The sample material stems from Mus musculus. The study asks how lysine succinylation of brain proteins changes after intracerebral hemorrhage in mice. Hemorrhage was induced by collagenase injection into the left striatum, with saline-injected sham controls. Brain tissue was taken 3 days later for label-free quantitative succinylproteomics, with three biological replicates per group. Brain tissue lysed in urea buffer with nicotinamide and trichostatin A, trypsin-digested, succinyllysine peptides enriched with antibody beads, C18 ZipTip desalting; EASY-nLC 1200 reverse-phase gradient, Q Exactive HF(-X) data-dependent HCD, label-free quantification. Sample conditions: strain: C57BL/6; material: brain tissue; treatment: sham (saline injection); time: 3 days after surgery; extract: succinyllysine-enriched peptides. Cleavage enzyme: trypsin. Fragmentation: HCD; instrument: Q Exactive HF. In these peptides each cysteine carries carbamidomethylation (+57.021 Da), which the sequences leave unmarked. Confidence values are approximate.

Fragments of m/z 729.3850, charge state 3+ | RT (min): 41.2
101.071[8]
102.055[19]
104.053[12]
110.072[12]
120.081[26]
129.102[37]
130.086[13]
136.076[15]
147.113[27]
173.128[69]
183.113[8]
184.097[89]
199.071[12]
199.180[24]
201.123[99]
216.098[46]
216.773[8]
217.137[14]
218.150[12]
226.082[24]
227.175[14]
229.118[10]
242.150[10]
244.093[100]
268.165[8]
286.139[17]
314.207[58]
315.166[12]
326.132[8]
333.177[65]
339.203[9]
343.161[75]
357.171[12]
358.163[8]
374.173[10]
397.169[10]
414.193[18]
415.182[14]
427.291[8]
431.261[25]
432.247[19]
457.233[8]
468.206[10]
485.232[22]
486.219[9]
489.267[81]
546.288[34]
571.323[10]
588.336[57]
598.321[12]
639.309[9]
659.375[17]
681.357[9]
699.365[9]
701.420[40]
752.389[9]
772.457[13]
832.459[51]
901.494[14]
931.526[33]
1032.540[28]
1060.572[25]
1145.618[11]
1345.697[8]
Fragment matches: 147.11 y1, 333.18 y3, 432.25 y4, 489.27 y5, 588.34 y6, 701.42 y7, 832.46 y8, 931.53 y9, 1060.57 y10, 1345.70 y12, 244.09 b2, 343.16 b3, 485.23 b5, 598.32 b6, 699.37 b7, 129.10 y1-H2O, 130.09 y1-NH3, 226.08 b2-H2O, 326.13 b3-NH3, 397.17 b4-NH3, 468.21 b5-NH3, 681.36 b7-H2O, 752.39 b8-H2O, 216.10 a2, 315.17 a3, 201.12 int EV-CO, 229.12 int EV, 242.15 int VAA, 286.14 int GK[+100.0160], 358.16 int K[+100.0160]E, 415.18 int GK[+100.0160]E, 457.23 int K[+100.0160]EV, 486.22 int AGK[+100.0160]E, 102.06 E immonium, 104.05 M immonium
Putative IDs:
#1 NEVAALTAAGK[+100.0160]EVMIVGVGEK - almost certain
PTMs: succinylation on K11
Error: +1.4 ppm
Share of listed intensity explained: 63%
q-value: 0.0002
Protein's organism: Mus musculus
Residues the ladder does not order: N1-E2, G10-K11, G19-E20